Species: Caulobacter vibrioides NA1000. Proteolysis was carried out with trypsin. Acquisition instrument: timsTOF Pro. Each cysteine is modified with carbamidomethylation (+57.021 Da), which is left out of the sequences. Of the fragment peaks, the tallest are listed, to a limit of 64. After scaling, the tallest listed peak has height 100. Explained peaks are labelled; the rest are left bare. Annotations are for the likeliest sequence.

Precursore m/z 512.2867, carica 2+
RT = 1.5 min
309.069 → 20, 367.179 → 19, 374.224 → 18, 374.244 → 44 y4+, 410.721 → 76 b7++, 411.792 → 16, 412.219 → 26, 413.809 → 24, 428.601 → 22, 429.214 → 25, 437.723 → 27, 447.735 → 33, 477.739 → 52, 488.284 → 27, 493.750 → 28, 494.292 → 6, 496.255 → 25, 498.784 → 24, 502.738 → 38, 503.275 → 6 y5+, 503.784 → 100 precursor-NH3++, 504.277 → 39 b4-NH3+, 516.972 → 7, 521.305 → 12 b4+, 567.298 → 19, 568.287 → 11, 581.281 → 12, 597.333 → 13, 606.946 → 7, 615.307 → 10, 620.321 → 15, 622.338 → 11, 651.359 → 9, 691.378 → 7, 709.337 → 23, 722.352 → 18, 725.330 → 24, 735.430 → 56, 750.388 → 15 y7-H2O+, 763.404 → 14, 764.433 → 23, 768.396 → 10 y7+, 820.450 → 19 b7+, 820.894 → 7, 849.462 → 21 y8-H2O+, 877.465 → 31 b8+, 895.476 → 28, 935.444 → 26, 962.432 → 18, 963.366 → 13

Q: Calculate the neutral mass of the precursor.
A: 1022.559 Da, which is the difference m/z − 1.00728 multiplied by 2.

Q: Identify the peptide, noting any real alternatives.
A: RVHQELGGK 0.90